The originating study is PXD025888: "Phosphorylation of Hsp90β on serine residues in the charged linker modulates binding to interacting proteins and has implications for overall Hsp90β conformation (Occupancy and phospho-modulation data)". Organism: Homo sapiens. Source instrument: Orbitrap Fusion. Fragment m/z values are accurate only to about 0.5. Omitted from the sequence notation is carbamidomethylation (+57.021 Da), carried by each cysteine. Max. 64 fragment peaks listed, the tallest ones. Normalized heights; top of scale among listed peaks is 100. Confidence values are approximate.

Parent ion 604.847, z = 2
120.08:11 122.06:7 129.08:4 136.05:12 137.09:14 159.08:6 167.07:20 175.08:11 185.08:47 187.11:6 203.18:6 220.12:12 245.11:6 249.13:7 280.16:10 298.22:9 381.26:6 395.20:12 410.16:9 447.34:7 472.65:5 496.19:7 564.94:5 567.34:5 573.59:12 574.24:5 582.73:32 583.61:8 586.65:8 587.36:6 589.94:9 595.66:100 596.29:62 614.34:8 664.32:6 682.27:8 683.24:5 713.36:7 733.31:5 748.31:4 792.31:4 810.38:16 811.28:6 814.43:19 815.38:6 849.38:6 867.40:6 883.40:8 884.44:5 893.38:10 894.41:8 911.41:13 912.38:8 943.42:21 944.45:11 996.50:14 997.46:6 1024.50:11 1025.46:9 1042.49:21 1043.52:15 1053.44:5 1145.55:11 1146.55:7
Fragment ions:
y1: 185.08
y2: 298.22
y5: 614.34
y6: 713.36
y7: 814.43
y8: 943.42
y9: 1042.49
b3: 395.20
b4: 496.19
b6: 682.27
b7: 810.38
b8: 911.41
b9: 1024.50
y1-H2O: 167.07
y2-H2O: 280.16
y3-H2O: 381.26
b2-NH3: 249.13
b6-H2O: 664.32
b7-H2O: 792.31
b8-H2O: 893.38
a5: 567.34
a8: 883.40
a9: 996.50
p-H2O 2+: 595.66
b7 isotope: 811.28
y7 isotope: 815.38
b8 isotope: 912.38
y8 isotope: 944.45
y9 isotope: 1043.52
Top hit: R[Label:13C(6)15N(4)]VETVSQTLR[Label:13C(6)15N(4)] - confident, 99%
Mods: a heavy SILAC label on R1 and a heavy SILAC label on R10 | Calculated monoisotopic mass: 1207.6788 Da | Explained intensity: 56% | Protein match: Rho GTPase-activating protein 18 (ARHGAP18, Q8N392) | Species: Homo sapiens | Neutral mass: 1207.679 Da | Order taken from the database: none